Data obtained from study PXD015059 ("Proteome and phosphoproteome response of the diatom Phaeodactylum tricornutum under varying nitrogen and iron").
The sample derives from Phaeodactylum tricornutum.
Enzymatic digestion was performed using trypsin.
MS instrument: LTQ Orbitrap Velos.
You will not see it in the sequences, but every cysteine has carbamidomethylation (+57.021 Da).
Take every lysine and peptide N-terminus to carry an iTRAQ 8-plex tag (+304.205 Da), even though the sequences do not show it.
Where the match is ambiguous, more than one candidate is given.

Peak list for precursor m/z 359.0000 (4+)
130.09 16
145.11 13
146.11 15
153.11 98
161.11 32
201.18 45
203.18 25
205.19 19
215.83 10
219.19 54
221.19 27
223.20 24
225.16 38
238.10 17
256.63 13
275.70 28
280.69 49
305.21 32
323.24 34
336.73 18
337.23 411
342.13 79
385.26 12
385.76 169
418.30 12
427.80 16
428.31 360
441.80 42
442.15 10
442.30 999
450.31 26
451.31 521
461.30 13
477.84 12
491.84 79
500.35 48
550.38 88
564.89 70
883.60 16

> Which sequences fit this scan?
VRIPLVK
P(correct): 0.98

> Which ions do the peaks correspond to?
[(451.31, "y1"), (550.38, "y2"), (275.70, "y2 2+"), (280.69, "b2 2+"), (337.23, "b3 2+"), (385.76, "b4 2+"), (883.60, "b5"), (442.30, "b5 2+"), (491.84, "b6 2+"), (305.21, "cleaved tag")]